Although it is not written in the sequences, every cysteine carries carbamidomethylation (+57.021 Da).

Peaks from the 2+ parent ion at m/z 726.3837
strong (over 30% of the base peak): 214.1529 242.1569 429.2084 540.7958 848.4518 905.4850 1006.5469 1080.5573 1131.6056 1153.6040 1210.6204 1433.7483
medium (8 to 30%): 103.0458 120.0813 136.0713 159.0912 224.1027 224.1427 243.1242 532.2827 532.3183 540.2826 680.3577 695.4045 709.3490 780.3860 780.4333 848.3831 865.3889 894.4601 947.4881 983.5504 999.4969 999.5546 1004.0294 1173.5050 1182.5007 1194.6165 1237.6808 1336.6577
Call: QLGFTGSFAGLPTR (fairly confident, 90%)
Elemental formula: C66H102N18O19 | Precursor error: -2.8 ppm | Cleavages seen: 5 of 13 | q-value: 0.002 | Order not fixed by the main ion series: Q1-L2, S7-R14
Marked peaks: 120.0813 is Imm-F; 214.1529 is a2; 224.1427 is b2-H2O; 429.2084 is b4-NH3; 848.4518 is y8; 905.4850 is y9; 1006.5469 is y10; 1153.6040 is y11; 1210.6204 is y12

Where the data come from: Experimental condition: organism: Schwanniomyces etchellsii; strain: CECT 11406; material: yeast cells. Peptides were produced with trypsin as the protease. The mass spectrometer was TripleTOF 6600+.